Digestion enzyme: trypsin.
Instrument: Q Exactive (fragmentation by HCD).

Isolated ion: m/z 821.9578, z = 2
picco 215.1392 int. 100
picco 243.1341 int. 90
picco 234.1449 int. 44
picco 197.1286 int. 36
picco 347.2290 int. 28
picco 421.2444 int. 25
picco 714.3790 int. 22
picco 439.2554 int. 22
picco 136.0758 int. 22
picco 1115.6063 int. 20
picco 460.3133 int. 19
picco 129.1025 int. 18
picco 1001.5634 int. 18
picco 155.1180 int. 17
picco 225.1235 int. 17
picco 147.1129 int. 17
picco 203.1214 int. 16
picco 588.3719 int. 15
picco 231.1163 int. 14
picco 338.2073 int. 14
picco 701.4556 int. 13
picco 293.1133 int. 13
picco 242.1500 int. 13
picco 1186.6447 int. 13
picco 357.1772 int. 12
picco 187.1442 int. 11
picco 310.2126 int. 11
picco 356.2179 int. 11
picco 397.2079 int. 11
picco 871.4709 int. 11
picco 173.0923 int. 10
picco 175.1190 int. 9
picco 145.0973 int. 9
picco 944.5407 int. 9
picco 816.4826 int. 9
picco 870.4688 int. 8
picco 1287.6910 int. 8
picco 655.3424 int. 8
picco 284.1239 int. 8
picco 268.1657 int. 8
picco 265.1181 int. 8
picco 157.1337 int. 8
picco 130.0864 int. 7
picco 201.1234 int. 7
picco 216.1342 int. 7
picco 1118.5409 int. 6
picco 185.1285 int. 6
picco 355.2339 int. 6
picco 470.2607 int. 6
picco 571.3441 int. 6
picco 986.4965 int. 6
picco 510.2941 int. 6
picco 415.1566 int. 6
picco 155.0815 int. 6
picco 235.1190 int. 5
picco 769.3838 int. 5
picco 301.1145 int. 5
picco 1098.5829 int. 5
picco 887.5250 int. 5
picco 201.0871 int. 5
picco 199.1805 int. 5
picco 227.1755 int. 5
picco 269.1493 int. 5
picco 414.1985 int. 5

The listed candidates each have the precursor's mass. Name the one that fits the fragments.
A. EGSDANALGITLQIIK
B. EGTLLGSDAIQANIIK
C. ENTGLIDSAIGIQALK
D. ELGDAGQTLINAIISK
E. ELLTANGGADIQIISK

Answer: E
For the b and y ions, the match counts are 1 for A, 1 for B, 1 for C, 5 for D and 15 for E.

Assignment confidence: 0.99
Peak identities: 129.1025 (y1-H2O) | 130.0864 (y1-NH3) | 145.0973 (int(TA-CO)) | 147.1129 (y1) | 155.0815 (int(TA-H2O)) | 173.0923 (int(TA)) | 199.1805 (int(LL-CO)) | 201.1234 (int(IS)) | 215.1392 (a2) | 216.1342 (y2-H2O) | 225.1235 (b2-H2O) | 227.1755 (int(LL)) | 234.1449 (y2) | 242.1500 (int(IQ)) | 243.1341 (b2) | 301.1145 (int(GGAD)) | 338.2073 (b3-H2O) | 347.2290 (y3) | 355.2339 (int(IQI)) | 356.2179 (b3) | 357.1772 (int(DIQ)) | 439.2554 (b4-H2O) | 460.3133 (y4) | 470.2607 (int(DIQI)) | 510.2941 (b5-H2O) | 571.3441 (y5-NH3) | 588.3719 (y5) | 701.4556 (y6) | 816.4826 (y7) | 887.5250 (y8) | 944.5407 (y9) | 1001.5634 (y10) | 1098.5829 (y11-NH3) | 1115.6063 (y11) | 1186.6447 (y12) | 1287.6910 (y13)